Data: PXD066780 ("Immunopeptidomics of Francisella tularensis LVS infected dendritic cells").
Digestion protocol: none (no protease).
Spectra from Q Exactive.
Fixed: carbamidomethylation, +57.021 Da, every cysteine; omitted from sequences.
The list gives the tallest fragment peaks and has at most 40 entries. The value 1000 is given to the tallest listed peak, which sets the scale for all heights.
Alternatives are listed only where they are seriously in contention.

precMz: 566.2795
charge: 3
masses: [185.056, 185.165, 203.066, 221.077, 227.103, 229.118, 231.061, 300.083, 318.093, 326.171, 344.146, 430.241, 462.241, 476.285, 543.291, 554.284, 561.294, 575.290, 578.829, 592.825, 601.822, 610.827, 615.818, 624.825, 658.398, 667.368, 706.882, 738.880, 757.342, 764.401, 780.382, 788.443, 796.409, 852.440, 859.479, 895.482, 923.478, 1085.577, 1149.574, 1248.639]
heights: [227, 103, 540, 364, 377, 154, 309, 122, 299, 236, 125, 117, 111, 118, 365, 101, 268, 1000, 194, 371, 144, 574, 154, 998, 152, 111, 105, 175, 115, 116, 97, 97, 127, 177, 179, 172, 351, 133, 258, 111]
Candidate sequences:
* VGTKRYM[Oxidation]APEVLDDS (prob. 0.90)
Modifications: oxidation on M7; Elemental formula: C72H117N19O26S; Calculated mass: 1695.8138 Da; Protein: TGF-beta receptor type-1 (Tgfbr1, Q64729); Taxon: Mus musculus; Order not shown by the fragments: V1-M7, P9-E10, L12-D13, D14-S15
Annotation: [(203.07, "y2-H2O"), (221.08, "y2"), (227.10, "internal PE"), (229.12, "internal EV"), (231.06, "internal DD"), (318.09, "y3-H2O"), (326.17, "internal PEV"), (344.15, "internal LDD"), (462.24, "b8^2"), (554.28, "internal PEVLD"), (575.29, "b10^2"), (615.82, "b11-H2O^2"), (624.83, "b11^2"), (738.88, "b13^2"), (788.44, "b7-CH4SO"), (852.44, "b7"), (859.48, "b8-CH4SO"), (895.48, "a8"), (923.48, "b8"), (1085.58, "b10-CH4SO"), (1149.57, "b10"), (1248.64, "b11")]